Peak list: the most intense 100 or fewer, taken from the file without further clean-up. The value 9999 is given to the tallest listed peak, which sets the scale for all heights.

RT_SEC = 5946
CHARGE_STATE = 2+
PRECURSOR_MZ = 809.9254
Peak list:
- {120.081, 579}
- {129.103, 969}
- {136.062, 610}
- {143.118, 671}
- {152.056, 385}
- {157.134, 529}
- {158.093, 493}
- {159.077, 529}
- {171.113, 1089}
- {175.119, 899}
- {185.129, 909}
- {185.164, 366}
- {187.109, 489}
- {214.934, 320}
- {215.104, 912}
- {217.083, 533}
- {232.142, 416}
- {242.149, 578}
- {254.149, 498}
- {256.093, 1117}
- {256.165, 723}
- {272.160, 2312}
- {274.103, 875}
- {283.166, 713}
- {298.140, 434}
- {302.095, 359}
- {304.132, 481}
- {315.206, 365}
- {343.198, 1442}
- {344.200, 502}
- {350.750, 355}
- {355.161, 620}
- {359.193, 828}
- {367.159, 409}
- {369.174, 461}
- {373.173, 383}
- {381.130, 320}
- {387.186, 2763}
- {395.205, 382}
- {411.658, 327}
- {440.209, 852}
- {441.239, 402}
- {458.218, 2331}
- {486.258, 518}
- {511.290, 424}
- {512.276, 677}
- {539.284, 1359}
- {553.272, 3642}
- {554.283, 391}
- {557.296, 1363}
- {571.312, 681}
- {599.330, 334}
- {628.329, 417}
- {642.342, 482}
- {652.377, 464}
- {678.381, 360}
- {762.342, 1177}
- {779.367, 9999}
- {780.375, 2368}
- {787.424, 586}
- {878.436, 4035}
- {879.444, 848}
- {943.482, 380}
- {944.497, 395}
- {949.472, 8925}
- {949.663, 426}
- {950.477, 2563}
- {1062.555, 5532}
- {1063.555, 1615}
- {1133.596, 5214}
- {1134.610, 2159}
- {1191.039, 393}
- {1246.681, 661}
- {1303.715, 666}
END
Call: VDTGLAIAVPEGTYGR
Posterior probability: 98%
PTMs: none
Molecular formula: C71H115N19O24
Intensity explained: 78%
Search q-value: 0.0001
Residues the ladder does not order: V1-D2, P10-E11, G12-T13
Fragment matches:
- 143.118: internal GL-CO
- 157.134: internal LA-CO
- 158.093: y1-NH3
- 159.077: internal TG
- 171.113: internal GL
- 175.119: y1
- 185.129: internal LA
- 187.109: a2
- 215.104: b2
- 217.083: internal DT
- 232.142: y2
- 242.149: internal GLA
- 254.149: internal TGL-H2O
- 256.093: internal DTG-H2O
- 256.165: internal AIA
- 272.160: internal TGL
- 274.103: internal DTG
- 298.140: b3-H2O
- 343.198: internal TGLA
- 344.200: internal TGLA M+1
- 355.161: b4-H2O
- 373.173: b4
- 387.186: internal DTGL
- 395.205: y3
- 486.258: b5
- 539.284: b6-H2O
- 553.272: y5
- 557.296: b6
- 652.377: b7-H2O
- 762.342: y7-NH3
- 779.367: y7
- 780.375: y7 M+1
- 878.436: y8
- 879.444: y8 M+1
- 949.472: y9
- 950.477: y9 M+1
- 1062.555: y10
- 1063.555: y10 M+1
- 1133.596: y11
- 1246.681: y12
- 1303.715: y13

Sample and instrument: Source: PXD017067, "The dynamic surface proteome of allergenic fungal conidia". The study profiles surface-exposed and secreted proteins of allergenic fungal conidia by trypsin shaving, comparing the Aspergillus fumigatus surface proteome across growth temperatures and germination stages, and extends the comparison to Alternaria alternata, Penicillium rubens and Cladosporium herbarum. Sample details: strain: CEA10; material: resting conidia. Cleavage enzyme: trypsin. MS used: Q Exactive.